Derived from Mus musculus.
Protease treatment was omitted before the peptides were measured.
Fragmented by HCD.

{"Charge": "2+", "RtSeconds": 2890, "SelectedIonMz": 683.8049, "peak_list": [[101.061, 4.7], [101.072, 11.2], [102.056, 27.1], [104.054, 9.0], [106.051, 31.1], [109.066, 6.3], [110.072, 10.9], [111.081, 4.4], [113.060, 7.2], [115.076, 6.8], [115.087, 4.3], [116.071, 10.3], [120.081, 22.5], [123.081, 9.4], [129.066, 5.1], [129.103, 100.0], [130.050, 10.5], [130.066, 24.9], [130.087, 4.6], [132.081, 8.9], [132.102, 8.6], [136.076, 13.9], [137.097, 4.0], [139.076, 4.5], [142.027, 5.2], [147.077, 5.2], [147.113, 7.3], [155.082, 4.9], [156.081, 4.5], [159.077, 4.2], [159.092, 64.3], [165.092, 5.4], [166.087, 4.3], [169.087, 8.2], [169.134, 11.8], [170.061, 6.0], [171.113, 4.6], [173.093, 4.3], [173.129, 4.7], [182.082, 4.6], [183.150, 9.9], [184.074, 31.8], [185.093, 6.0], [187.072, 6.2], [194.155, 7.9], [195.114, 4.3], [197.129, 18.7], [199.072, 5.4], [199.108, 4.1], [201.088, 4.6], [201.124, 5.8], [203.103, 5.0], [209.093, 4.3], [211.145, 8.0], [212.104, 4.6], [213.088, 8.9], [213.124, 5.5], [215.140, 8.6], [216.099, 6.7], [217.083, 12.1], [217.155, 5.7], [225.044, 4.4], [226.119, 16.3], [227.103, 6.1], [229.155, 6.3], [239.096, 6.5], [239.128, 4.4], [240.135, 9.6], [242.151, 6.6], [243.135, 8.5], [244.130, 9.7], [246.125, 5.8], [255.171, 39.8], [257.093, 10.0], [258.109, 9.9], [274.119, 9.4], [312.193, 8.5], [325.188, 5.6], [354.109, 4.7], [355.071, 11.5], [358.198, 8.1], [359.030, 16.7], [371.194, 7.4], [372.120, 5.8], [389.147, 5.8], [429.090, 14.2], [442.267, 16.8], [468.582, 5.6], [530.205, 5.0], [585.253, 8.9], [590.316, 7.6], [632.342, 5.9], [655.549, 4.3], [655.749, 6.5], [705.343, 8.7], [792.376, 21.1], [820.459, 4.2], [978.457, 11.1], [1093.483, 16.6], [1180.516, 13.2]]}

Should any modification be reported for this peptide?
No.

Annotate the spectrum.
imm(Q) = 101.072, y(1)-H2O = 129.103, y(1)-NH3 = 130.087, y(1) = 147.113, imm(W) = 159.092, a(2) = 246.125, b(2) = 274.119, b(3) = 389.147, y(5) = 590.316, y(6) = 705.343, y(7) = 792.376, y(8) = 978.457, y(9) = 1093.483, y(10) = 1180.516

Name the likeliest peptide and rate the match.
WSDWSDSDQIK [99%]

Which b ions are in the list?
b2 and b3.